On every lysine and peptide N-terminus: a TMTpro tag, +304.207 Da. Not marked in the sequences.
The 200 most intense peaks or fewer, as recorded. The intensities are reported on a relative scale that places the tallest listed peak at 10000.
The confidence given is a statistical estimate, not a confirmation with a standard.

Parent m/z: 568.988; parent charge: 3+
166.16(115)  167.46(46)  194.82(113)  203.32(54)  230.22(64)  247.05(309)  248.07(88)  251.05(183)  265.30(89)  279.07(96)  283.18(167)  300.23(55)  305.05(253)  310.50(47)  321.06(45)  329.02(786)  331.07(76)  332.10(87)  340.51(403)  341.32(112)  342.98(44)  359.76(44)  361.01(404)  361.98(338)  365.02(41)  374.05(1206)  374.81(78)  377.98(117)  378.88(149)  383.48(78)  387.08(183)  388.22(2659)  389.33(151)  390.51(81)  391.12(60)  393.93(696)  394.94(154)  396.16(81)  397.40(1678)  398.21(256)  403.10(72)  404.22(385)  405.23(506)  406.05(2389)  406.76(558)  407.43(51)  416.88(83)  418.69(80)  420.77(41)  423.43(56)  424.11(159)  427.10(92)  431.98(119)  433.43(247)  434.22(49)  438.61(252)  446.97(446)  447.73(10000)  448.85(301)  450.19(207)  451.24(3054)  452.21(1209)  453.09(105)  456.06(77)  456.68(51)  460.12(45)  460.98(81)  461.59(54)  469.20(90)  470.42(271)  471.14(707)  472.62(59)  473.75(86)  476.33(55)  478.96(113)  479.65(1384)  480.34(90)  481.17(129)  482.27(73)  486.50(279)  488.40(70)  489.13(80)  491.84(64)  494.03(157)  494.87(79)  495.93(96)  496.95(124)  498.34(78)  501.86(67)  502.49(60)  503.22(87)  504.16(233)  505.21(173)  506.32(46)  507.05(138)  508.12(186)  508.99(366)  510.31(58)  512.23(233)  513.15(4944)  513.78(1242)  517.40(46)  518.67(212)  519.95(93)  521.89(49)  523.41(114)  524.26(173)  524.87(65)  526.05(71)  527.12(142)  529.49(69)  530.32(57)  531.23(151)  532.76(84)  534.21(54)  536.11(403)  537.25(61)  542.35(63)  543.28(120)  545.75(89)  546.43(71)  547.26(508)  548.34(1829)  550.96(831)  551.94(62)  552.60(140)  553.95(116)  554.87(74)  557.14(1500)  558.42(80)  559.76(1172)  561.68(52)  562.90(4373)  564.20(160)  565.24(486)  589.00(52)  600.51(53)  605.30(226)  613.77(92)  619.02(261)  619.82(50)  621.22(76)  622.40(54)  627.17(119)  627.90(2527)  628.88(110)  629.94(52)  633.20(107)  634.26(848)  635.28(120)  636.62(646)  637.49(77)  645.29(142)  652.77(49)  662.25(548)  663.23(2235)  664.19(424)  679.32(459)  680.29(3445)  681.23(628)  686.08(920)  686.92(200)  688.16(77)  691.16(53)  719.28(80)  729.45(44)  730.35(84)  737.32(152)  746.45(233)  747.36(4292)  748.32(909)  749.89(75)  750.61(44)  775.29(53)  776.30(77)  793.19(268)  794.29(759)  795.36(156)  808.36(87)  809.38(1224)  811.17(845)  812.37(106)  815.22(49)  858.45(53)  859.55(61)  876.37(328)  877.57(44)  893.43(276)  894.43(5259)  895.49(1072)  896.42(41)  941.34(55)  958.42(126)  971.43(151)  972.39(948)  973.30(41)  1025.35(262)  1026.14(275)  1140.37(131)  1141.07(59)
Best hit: VTELFMDNK
Est. probability: 0.99
Chemical formula: C64[13C]14H127N13[15N]4O22S; Matched intensity: 61%; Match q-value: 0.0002; Protein match: Kinesin-like protein KIF11 (KIF11, P52732); Protein positions: 436-444; Species: Homo sapiens; Measured neutral mass: 1703.942 Da; Order not shown by the fragments: T2-E3
Peak annotations:
ion	m/z
y1	451.24
y2	565.24
y3	680.29
y4++	406.05
y5++	479.65
b1	404.22
b3	634.26
b4	747.36
b4++	374.05
b5	894.43
b5++	447.73
b6	1025.35
b6++	513.15
b8++	627.90
y2-H2O	547.26
y2-NH3	548.34
y3-H2O	662.25
y3-NH3	663.23
y4-NH3	794.29
b6-H2O++	504.16
prec-H2O+++	562.90
y1 iso1	452.21
b3 iso1	635.28
y3-NH3 iso1	664.19
y3 iso1	681.23
b4 iso1	748.32
y4-NH3 iso1	795.36
b5 iso1	895.49

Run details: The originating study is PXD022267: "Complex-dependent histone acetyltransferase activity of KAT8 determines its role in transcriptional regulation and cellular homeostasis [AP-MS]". The origin of the sample is Homo sapiens. The sample: strain: THP-1; material: cells, anti-FLAG immunoprecipitate; treatment: anti-FLAG pull-down; mixed bait: parental, FLAG-KANSL2, FLAG-KANSL3, FLAG-KAT8. Digest: trypsin. Instrument used: Orbitrap Fusion Lumos. Fragmentation used: CID. Fragment m/z values are accurate only to about 0.5.